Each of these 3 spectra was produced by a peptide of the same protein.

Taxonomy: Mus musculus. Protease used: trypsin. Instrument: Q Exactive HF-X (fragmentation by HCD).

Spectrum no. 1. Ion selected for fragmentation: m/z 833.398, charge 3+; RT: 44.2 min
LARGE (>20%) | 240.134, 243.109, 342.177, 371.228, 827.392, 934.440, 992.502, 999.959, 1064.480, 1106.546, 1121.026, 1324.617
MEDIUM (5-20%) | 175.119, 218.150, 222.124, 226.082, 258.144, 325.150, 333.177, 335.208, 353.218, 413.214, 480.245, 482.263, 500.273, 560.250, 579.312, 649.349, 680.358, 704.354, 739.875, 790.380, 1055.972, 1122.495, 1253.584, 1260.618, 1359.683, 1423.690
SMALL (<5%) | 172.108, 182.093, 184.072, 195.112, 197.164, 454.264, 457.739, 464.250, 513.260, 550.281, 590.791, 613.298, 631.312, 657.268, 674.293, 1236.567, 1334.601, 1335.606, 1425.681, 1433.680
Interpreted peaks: 175.119 y1 | 550.281 y4 | 649.349 y5 | 457.739 y7^2 | 590.791 y9^2 | 704.354 y11^2 | 739.875 y12^2 | 934.440 y15^2 | 999.959 y16^2 | 1064.480 y17^2 | 1121.026 y18^2 | 790.380 y19^3 | 258.144 b2 | 371.228 b3 | 500.273 b4 | 631.312 b5 | 513.260 y8-18^2 | 1055.972 y17-17^2 | 240.134 b2-18 | 353.218 b3-18 | 482.263 b4-18 | 613.298 b5-18 | 827.392 prec-18^3
Rank 1: EKLEMEMEAARHEHQVMLMR [almost certain]

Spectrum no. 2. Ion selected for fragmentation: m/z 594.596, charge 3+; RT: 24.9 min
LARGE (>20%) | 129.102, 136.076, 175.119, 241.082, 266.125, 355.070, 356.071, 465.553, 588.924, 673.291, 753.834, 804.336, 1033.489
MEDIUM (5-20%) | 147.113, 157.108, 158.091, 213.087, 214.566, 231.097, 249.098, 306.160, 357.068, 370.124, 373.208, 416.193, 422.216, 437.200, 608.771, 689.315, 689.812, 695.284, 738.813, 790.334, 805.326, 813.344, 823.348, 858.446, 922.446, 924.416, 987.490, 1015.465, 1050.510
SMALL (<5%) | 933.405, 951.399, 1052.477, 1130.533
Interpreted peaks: 175.119 y1 | 306.160 y2 | 437.200 y3 | 695.284 y5 | 823.348 y6 | 951.399 y7 | 465.553 y10^3 | 416.193 b6^2 | 608.771 b9^2 | 673.291 b10^2 | 738.813 b11^2 | 804.336 b12^2 | 157.108 y1-18 | 158.091 y1-17 | 805.326 y6-18 | 689.315 y10-17^2 | 753.834 y11-17^2 | 241.082 b2-18 | 370.124 b3-18 | 231.097 a2 | 588.924 prec-17^3 | 689.812 y10-17^2 M+1
Rank 1: EEEMRRQQEEMMR [almost certain]

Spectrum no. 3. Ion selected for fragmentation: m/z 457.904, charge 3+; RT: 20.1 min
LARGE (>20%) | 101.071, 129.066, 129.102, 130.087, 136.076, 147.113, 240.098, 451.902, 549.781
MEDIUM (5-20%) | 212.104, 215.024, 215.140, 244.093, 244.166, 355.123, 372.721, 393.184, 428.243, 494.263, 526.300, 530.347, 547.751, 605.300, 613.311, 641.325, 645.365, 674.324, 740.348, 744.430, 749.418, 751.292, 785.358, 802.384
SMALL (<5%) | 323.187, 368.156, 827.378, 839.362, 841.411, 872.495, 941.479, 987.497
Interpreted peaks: 147.113 y1 | 530.347 y4 | 645.365 y5 | 323.187 y5^2 | 744.430 y6 | 372.721 y6^2 | 872.495 y7 | 494.263 y8^2 | 129.102 y1-18 | 130.087 y1-17 | 428.243 y7-17^2 | 549.781 y9-17^2 | 240.098 b2-17 | 368.156 b3-17 | 547.751 b9-18^2 | 101.071 a1 | 451.902 prec-18^3 | 244.093 QD internal
Rank 1: QQQDQVDRNIK [almost certain]

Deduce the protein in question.
Non-POU domain-containing octamer-binding protein (Nono, Q99K48).

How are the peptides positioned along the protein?
QQQDQVDRNIK (282-292), EKLEMEMEAARHEHQVMLMR (296-315), EEEMRRQQEEMMR (354-366).

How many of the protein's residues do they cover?
Coverage by residue: 44 of 473 (9%).